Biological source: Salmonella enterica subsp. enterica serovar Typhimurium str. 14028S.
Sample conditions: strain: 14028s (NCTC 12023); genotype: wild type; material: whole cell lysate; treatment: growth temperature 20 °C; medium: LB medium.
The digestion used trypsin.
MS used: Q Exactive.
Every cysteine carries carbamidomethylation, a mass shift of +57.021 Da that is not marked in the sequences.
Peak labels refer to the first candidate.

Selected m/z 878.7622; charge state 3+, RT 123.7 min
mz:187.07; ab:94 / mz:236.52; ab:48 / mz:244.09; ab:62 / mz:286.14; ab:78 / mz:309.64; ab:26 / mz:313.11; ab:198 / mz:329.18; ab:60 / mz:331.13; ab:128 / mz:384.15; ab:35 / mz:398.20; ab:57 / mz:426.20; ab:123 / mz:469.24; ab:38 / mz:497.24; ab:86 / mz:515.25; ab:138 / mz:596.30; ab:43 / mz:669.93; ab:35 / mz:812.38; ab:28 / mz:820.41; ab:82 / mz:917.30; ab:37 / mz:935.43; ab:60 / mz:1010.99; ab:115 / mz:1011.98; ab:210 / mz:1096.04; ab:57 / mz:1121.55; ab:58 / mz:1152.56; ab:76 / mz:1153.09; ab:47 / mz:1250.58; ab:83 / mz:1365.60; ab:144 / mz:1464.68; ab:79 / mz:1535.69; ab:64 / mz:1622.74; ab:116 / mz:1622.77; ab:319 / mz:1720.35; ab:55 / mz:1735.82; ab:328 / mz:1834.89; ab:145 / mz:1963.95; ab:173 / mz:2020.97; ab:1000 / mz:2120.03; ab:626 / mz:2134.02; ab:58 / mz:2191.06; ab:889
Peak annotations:
820.41	y7
935.43	y8 +D
1121.55	y10 +SV
1250.58	y11 +E
1365.60	y12 +D
1464.68	y13 +V
1535.69	y14 +A
1622.74	y15 +S
1735.82	y16 +I
1834.89	y17 +V
1963.95	y18 +E
2020.97	y19 +G
1010.99	y19(2+)
2120.03	y20 +V
2191.06	y21 +A
1096.04	y21(2+)
1152.56	y22(2+) +I
187.07	b2 +DA
244.09	b3 +G
331.13	b4 +S
515.25	b6 +IA
313.11	b4-H2O
426.20	b5-H2O
497.24	b6-H2O
596.30	b7-H2O
286.14	int. VGE
329.18	int. AGSI
ID: DAGSIAVGEVISAVDESVDATRCQGK
Estimated confidence: 0.99
PTMs: only the fixed ones; Calculated mass: 2633.2603 Da; Mass error: +1.7 ppm; Bond coverage: 17 of 25; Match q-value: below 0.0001; Precursor neutral mass: 2633.265 Da; Order not fixed by the main ion series: D1-A2, S17-V18, A20-K26